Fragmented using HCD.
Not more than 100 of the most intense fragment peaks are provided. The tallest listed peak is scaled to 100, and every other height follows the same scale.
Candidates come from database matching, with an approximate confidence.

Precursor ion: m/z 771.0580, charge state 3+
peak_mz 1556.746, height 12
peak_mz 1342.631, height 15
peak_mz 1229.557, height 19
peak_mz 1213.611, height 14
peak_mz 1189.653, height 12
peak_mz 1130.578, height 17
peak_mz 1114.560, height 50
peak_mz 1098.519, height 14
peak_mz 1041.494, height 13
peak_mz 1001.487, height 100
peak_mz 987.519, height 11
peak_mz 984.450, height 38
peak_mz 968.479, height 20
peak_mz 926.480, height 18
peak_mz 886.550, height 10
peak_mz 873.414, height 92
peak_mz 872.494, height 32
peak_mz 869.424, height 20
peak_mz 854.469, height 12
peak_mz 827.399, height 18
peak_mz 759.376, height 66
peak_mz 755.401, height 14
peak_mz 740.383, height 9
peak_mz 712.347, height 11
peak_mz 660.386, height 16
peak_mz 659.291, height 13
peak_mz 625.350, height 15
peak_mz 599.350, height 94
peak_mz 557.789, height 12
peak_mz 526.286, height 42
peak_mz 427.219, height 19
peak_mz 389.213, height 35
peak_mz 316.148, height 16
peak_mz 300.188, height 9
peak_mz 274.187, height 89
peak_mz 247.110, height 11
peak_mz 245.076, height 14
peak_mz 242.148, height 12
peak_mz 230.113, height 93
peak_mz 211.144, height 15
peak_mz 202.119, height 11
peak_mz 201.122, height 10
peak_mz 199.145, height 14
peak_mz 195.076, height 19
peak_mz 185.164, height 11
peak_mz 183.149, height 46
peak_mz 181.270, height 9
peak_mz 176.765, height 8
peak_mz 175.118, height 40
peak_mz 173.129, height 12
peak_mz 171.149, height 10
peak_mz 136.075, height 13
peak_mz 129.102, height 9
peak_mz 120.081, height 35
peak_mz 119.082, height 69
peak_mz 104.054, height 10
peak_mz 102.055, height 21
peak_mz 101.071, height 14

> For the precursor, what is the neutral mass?
With 1.00728 as the proton mass, (m/z − 1.00728) × 3 = 2310.152 Da.

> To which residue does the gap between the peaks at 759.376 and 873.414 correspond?
The distance between the peaks is 114.038, which fits the residue mass of asparagine (N), 114.043.

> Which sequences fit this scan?
TQPISEVVDEVIQNC(cam)PIDVR (0.99)

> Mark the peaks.
1001.49 -> y8 | 599.35 -> y5 | 230.11 -> b2 | 873.41 -> y7 | 274.19 -> y2 | 759.38 -> y6 | 1114.56 -> y9 | 183.15 -> internal PI-CO | 526.29 -> internal PISEV | 175.12 -> y1 | 984.45 -> y8-NH3 | 389.21 -> y3 | 102.06 -> Imm-E | 427.22 -> internal PISE | 316.15 -> internal SEV | 625.35 -> internal PISEVV | 211.14 -> internal PI | 1098.52 -> b10 | 101.07 -> Imm-Q | 199.15 -> internal VV | 245.08 -> internal DE | 755.40 -> b7 | 854.47 -> b8 | 557.79 -> y9^2 | 242.15 -> internal IQ | 173.13 -> internal IS-CO | 1556.75 -> y13 | 202.12 -> a2 | 201.12 -> internal IS | 171.15 -> internal VV-CO

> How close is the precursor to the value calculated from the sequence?
The theoretical m/z is 771.0581, which gives an error of -0.2 ppm.

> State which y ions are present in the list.
y1, y2, y3, y5, y6, y7, y8, y9 and y13.

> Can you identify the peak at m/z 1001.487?
Peak at m/z 1001.487, assigned y8: the last 8 residues (QNCPIDVR), charge 1+.